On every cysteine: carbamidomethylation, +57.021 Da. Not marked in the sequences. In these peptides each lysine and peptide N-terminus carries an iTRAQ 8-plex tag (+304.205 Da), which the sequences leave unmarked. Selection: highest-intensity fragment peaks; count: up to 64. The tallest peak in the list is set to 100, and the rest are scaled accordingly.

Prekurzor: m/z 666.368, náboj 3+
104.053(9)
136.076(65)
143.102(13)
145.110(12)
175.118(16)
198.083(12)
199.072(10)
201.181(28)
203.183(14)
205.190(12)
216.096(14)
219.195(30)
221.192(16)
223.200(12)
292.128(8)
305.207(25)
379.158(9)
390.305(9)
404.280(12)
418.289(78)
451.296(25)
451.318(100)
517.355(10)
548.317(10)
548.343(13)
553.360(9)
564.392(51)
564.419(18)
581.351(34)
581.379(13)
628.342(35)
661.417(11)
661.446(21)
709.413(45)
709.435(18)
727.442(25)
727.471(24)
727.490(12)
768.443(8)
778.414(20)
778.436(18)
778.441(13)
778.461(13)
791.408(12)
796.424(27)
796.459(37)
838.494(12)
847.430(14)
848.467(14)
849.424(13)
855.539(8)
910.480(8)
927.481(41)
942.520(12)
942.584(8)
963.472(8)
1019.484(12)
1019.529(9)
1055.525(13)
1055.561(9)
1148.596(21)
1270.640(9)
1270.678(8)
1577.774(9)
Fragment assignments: y1 451.318; y2 564.392; y3 727.471; y4 855.539; b1 418.289; b2 581.351; b3 709.413; b4 796.459; b5 927.481; b6 1055.561; b8 1270.640; y4-NH3 838.494; y8-H2O 1270.678; b4-H2O 778.441; b5-NH3 910.480; a1 390.305; a2 553.360; QS internal 216.096; YQ internal 292.128; YQS internal 379.158; immonium M 104.053; immonium Y 136.076
Best candidate: LYQSMQSQYLK
Estimated probability: 0.99
Molecular formula: C76[13C]14H145N21[15N]2O25S | Calculated monoisotopic mass: 1996.0913 Da | Cleavages seen: 10 of 10 | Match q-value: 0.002 | Source protein: Carboxypeptidase (CTSA, A0ABI8A238) | Location: 373-383 | Organism: Felis catus | Order not fixed by the main ion series: none

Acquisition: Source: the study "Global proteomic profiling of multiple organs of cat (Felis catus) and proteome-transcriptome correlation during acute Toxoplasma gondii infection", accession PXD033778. Sample source (organism): Felis catus. Sample conditions: time: 7 days post-infection. For digestion, trypsin was used. Note that the instrument was TripleTOF 5600.